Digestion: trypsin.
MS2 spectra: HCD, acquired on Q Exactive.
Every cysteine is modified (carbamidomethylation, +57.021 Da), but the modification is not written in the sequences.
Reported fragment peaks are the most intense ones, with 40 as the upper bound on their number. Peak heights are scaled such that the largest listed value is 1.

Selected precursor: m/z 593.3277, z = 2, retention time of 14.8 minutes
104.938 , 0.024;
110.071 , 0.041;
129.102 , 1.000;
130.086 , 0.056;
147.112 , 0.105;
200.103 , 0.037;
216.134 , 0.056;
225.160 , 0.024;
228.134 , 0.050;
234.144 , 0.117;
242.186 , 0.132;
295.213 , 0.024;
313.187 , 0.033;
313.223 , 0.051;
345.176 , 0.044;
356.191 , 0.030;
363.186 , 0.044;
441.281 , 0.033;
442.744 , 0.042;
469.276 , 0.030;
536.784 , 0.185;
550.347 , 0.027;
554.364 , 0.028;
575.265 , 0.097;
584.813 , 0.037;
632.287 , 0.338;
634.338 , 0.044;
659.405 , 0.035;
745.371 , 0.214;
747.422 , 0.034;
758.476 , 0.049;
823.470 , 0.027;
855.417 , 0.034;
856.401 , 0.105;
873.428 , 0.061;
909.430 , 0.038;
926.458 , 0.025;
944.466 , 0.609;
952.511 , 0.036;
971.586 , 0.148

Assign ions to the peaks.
{"147.112": "y(1)", "234.144": "y(2)", "363.186": "y(3)", "575.265": "y(5)", "632.287": "y(6)", "745.371": "y(7)", "873.428": "y(8)", "944.466": "y(9)", "536.784": "y(10)^2", "242.186": "b(2)", "313.223": "b(3)", "441.281": "b(4)", "554.364": "b(5)", "823.470": "b(8)", "952.511": "b(9)", "129.102": "y(1)-18", "130.086": "y(1)-17", "216.134": "y(2)-18", "345.176": "y(3)-18", "855.417": "y(8)-18", "856.401": "y(8)-17", "926.458": "y(9)-18", "225.160": "b(2)-17", "295.213": "b(3)-18", "584.813": "precursor-17^2", "200.103": "internal AQ", "313.187": "internal AQL"}

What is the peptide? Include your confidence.
LKAQLGPDESK, very strong, 99%